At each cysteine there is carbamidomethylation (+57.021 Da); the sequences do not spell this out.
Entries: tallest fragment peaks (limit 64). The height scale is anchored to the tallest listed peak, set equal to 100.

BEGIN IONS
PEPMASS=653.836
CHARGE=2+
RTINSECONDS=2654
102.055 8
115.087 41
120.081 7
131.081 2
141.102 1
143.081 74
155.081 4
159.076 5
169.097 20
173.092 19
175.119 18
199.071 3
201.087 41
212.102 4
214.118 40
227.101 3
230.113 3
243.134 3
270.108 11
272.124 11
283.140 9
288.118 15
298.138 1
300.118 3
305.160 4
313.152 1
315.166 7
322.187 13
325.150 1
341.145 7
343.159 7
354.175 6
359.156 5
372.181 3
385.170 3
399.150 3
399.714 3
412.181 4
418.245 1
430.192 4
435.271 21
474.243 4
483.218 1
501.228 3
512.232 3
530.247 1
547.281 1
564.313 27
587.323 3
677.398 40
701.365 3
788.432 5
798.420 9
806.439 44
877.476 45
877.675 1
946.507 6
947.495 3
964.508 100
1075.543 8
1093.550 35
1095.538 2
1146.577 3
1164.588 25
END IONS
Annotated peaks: 175.119 [y1 +R], 322.187 [y2 +F], 435.271 [y3 +L], 564.313 [y4 +E], 677.398 [y5 +L], 806.439 [y6 +E], 877.476 [y7 +A], 964.508 [y8 +S], 1093.550 [y9 +E], 547.281 [y9 2+], 1164.588 [y10 +A], 143.081 [b2 +AA], 214.118 [b3 +A], 343.159 [b4 +E], 430.192 [b5 +S], 501.228 [b6 +A], 305.160 [y2-NH3], 418.245 [y3-NH3], 788.432 [y6-H2O], 474.243 [y8-NH3 2+], 1075.543 [y9-H2O], 1146.577 [y10-H2O], 325.150 [b4-H2O], 412.181 [b5-H2O], 483.218 [b6-H2O], 115.087 [a2], 315.166 [a4], 131.081 [internal-SA-CO], 159.076 [internal-SA], 173.092 [internal-AE-CO], 201.087 [internal-AE], 243.134 [internal-EL], 270.108 [internal-AES-H2O], 272.124 [internal-AAE], 288.118 [internal-AES], 359.156 [internal-AAES], 102.055 [imm. E], 120.081 [imm. F]
Top candidate: AAAESAELELFR (confidence 99%)
Explained intensity: 87%
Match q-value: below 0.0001
Observed mass: 1305.657 Da
Order taken from the database: none

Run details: In terms of species, the sample is from Amycolatopsis mediterranei S699. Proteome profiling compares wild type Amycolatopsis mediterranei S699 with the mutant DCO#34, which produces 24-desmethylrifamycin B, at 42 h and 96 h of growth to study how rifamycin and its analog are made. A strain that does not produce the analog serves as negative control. The enzyme used for digestion was trypsin. Data were collected on Q Exactive.